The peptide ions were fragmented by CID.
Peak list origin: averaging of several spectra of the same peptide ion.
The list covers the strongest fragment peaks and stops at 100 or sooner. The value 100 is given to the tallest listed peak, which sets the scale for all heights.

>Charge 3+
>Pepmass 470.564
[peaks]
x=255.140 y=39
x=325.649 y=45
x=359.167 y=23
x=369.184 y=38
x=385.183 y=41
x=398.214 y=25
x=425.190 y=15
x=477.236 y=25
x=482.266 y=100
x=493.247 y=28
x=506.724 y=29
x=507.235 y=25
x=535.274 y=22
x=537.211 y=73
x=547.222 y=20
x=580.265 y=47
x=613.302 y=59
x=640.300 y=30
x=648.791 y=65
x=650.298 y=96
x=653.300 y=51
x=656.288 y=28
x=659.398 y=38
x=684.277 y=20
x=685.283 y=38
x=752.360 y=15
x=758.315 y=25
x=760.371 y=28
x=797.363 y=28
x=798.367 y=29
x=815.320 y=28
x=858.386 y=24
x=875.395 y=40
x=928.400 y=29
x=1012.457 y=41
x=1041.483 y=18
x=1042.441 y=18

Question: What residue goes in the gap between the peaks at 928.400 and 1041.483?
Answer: The gap amounts to 113.083; the matching residue is leucine or isoleucine (L/I) at residue mass 113.084.

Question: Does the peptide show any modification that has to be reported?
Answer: No reportable modification.

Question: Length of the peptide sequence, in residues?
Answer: Length: 11 residues.

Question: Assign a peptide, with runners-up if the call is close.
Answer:
  IHFHDFMLNVH | 99%

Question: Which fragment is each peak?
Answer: 255.14 y2, 369.18 y3, 482.27 y4, 613.30 y5, 760.37 y6, 875.40 y7, 1012.46 y8, 506.72 y8^2, 580.27 y9^2, 648.79 y10^2, 398.21 b3, 535.27 b4, 650.30 b5, 325.65 b5^2, 797.36 b6, 928.40 b7, 1041.48 b8, 359.17 internal MLN, 537.21 internal HFHD, 547.22 internal FHDF, 798.37 b6 isotope

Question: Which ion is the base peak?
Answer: m/z 482.266 corresponds to y4, i.e. the last 4 residues (LNVH), charge 1+.

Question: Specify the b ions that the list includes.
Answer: b3, b4, b5, b6, b7 and b8.

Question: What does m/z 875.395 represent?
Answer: mz=875.395; ion=y7; description=the last 7 residues (DFMLNVH), charge 1+